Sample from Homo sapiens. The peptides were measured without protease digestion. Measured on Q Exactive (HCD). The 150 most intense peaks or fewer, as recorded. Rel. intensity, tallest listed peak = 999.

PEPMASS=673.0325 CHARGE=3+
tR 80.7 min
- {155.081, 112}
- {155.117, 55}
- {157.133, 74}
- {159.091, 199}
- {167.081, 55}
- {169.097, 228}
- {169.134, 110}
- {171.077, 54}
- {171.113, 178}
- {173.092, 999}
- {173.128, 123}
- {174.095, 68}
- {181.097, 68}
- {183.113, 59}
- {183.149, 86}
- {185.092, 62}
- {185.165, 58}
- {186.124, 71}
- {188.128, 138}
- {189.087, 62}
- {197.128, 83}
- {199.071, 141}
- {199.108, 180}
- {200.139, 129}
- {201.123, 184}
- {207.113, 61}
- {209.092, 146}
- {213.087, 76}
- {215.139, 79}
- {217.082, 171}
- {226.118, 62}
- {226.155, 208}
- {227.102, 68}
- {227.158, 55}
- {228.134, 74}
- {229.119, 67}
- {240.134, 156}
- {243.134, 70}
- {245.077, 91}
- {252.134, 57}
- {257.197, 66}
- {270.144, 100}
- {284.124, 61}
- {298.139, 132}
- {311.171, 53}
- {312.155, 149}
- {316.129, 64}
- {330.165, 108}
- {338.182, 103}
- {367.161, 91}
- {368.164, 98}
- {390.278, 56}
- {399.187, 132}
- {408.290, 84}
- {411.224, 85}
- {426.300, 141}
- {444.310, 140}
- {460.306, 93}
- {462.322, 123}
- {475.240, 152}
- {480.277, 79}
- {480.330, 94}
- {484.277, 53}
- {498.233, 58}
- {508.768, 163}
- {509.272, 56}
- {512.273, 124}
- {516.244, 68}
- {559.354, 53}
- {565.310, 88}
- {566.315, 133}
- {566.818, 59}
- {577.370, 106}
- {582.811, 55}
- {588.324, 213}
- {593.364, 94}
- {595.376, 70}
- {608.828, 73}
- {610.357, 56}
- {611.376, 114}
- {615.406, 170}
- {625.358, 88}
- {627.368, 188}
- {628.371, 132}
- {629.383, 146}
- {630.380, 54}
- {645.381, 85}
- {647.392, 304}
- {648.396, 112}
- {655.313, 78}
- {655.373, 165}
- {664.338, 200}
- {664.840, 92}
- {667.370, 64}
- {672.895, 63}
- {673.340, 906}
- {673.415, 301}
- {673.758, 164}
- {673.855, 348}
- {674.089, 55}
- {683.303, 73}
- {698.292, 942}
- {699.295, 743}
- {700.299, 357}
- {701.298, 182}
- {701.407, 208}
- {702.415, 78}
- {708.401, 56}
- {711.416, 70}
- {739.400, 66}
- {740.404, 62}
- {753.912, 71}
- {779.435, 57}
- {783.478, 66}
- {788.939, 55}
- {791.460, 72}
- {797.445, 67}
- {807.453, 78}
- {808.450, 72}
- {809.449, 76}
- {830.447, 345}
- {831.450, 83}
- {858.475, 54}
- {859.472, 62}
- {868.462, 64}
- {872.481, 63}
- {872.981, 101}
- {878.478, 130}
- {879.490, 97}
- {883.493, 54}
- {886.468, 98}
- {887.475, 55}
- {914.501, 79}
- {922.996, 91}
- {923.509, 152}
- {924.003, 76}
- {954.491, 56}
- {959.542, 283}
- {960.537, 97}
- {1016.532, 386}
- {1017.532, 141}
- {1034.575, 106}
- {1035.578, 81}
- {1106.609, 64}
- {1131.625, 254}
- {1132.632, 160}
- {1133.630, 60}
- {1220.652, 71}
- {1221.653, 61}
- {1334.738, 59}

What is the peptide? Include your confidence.
* TPAELINFPGVALRHVEPG (almost certain)

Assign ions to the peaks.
[(173.092, "y2"), (959.542, "y9-H2O"), (1131.625, "y11"), (199.108, "b2"), (171.113, "a2"), (1132.632, "y11 isotope"), (566.315, "y11²⁺"), (298.139, "internal PAE"), (399.187, "b4"), (878.478, "y8"), (512.273, "b5"), (155.081, "y2-H2O"), (1034.575, "y10"), (270.144, "b3"), (886.468, "b8"), (960.537, "y9-H2O isotope"), (922.996, "b17²⁺"), (625.358, "b6"), (411.224, "internal PAEL"), (1035.578, "y10 isotope"), (914.501, "b17-NH3²⁺"), (480.277, "y9-H2O²⁺"), (807.453, "y7"), (228.134, "internal GVA"), (808.450, "y7 isotope"), (181.097, "b2-H2O"), (174.095, "y2 isotope"), (739.400, "b7"), (868.462, "b8-H2O"), (740.404, "b7 isotope"), (284.124, "y3-H2O"), (1133.630, "y11 2nd isotope"), (566.818, "y11²⁺ isotope"), (252.134, "b3-H2O"), (887.475, "b8 isotope"), (858.475, "b16²⁺"), (484.277, "a5")]
Probable second peptide in the scan: ESIWEILHRY (2+, m/z 673.35): b2 217.082, b3 330.165, y2 338.182, y3 475.240, b4 516.244, y4 588.324, y5 701.407, y6 830.447, y7 1016.532